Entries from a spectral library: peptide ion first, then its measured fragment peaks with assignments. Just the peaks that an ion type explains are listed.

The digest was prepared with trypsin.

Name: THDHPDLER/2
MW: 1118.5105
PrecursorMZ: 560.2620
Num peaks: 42
158.09 5 y1-NH3
175.12 47 y1
211.12 10 a2
213.09 4 int. PD
221.10 12 b2-H2O
225.10 14 int. HD-CO
235.12 6 int. HP
239.11 87 b2
243.13 2 int. LE
253.09 41 int. HD
287.13 2 y2-NH3
304.16 3 y2
315.17 2 y5(2+)
326.17 4 int. PDL
336.13 15 b3-H2O
350.15 3 int. DHP
352.14 3 b6(2+)
354.14 50 b3
374.69 4 y6-H2O(2+)
375.19 3 y6-NH3(2+)
383.69 5 y6(2+)
390.15 4 int. HDH
417.25 51 y3
441.21 4 y7(2+)
455.21 5 int. PDLE
463.20 11 a4
465.17 2 int. DHPD
491.20 9 b4
500.73 4 y8-H2O(2+)
509.74 22 y8(2+)
515.25 7 y4-NH3
532.27 8 y4
551.26 5 precursor-H2O(2+)
612.30 9 y5-NH3
629.33 100 y5
703.28 4 b6
748.38 4 y6-H2O
749.36 6 y6-NH3
766.38 81 y6
863.40 5 y7-H2O
881.41 48 y7
945.40 2 b8
Match probability: 0.99

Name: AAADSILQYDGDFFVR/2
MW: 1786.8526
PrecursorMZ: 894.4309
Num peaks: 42
120.08 61 F immonium
136.08 32 Y immonium
143.08 56 b2
159.08 6 int. AD-CO
173.13 9 int. SI-CO
175.12 66 y1
183.11 7 int. SI-H2O
187.07 8 int. AD
199.18 12 int. IL-CO
201.12 19 int. SI
203.07 10 int. DS
214.12 18 b3
227.17 16 int. IL
242.15 9 int. LQ
251.10 16 int. YD-CO
256.09 18 int. ADS-H2O
257.16 7 y2-NH3
258.11 19 int. AAD
274.10 21 int. ADS
274.19 8 y2
279.10 6 int. YD
298.14 13 int. DSI-H2O
316.15 6 int. DSI
329.15 28 b4
345.14 17 int. AADS
387.19 7 int. ADSI
398.17 21 b5-H2O
416.18 22 b5
421.26 7 y3
501.27 13 a6
511.25 17 b6-H2O
529.26 11 b6
568.32 74 y4
740.37 78 y6
855.40 34 y7
1018.46 69 y8
1128.52 12 y9-H2O
1129.50 30 y9-NH3
1146.52 52 y9
1259.61 100 y10
1372.69 14 y11
1459.73 10 y12
Match probability: 0.99

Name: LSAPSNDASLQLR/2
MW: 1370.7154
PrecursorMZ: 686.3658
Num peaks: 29
158.09 11 y1-NH3
173.13 16 a2
175.12 65 y1
183.11 84 b2-H2O
201.12 22 b2
254.15 38 b3-H2O
281.12 9 int. PSN-H2O
288.20 16 y2
299.14 11 int. PSN
414.16 22 int. PSND
416.26 16 y3
485.20 10 int. PSNDA
529.35 20 y4
541.78 9 y10-H2O(2+)
542.28 17 y10-NH3(2+)
550.79 92 y10(2+)
586.31 12 y11(2+)
616.38 48 y5
802.44 42 y7
899.46 8 y8-NH3
916.48 63 y8
985.51 9 y9-H2O
986.49 13 y9-NH3
1003.52 100 y9
1082.55 6 y10-H2O
1083.55 9 y10-NH3
1100.57 99 y10
1171.61 13 y11
1258.64 10 y12
Match probability: 0.99